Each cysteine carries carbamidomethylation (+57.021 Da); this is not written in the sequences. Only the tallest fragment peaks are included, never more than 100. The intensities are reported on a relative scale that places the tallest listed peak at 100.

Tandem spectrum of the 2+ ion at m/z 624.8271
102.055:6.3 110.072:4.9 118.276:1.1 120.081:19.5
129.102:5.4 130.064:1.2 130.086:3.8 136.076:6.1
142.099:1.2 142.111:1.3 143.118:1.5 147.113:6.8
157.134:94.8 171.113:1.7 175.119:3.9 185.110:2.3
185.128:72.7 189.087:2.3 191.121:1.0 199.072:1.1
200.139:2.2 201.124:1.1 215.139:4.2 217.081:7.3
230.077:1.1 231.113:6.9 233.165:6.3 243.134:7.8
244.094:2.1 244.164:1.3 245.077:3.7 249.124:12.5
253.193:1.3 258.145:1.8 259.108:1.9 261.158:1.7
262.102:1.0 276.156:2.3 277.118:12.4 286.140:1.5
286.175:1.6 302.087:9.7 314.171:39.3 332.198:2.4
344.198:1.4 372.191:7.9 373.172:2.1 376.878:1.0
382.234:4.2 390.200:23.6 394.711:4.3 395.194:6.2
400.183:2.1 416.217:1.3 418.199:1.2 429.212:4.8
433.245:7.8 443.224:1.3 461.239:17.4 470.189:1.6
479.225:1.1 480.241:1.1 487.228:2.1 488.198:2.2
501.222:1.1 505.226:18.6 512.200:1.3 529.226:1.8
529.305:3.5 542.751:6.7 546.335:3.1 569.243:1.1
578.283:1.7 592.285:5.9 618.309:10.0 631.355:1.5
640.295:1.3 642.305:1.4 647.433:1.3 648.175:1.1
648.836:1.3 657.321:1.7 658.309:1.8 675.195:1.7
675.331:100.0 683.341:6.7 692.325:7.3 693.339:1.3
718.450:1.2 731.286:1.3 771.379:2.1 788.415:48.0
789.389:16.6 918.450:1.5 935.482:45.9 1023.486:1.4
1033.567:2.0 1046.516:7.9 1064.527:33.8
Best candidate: ALEFLGLDNEK (almost certain, 99%)
Modified residues: none
Theoretical neutral mass: 1247.6398 Da
Explained intensity: 80%
Cleavages seen: 9 of 10
Residues the ladder does not order: A1-L2
Fragment matches: 675.33: y6, 157.13: a2, 185.13: b2, 788.42: y7, 935.48: y8, 314.17: b3, 1064.53: y9, 390.20: y3, 120.08: Imm-F, 505.23: y4, 461.24: b4, 249.12: int(EF-CO), 277.12: int(EF), 618.31: y5, 372.19: y3-H2O, 1046.52: y9-H2O, 243.13: int(LE), 433.25: a4, 147.11: y1, 233.17: int(FL-CO), 102.06: Imm-E, 129.10: y1-H2O, 394.71: y7++, 215.14: int(LE-CO), 130.09: y1-NH3, 276.16: y2, 488.20: y4-NH3, 400.18: int(GLDN), 244.09: int(NE), 373.17: y3-NH3, 259.11: int(EF-H2O), 658.31: y6-NH3, 258.15: y2-H2O, 657.32: y6-H2O, 171.11: int(LG), 261.16: int(FL), 286.18: a3, 143.12: int(LG-CO), 286.14: int(GLD), 918.45: y8-NH3, 230.08: int(DN)

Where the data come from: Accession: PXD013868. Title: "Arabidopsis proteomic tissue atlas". The analysed material came from Arabidopsis thaliana. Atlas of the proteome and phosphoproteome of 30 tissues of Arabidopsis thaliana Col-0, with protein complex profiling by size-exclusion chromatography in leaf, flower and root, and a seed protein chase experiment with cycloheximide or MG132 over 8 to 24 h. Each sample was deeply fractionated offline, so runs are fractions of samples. Recorded for this sample: strain: Columbia-0; genotype: wild type. Proteolysis was carried out with trypsin. The measurements used Q Exactive HF as the mass spectrometer and HCD for fragmentation.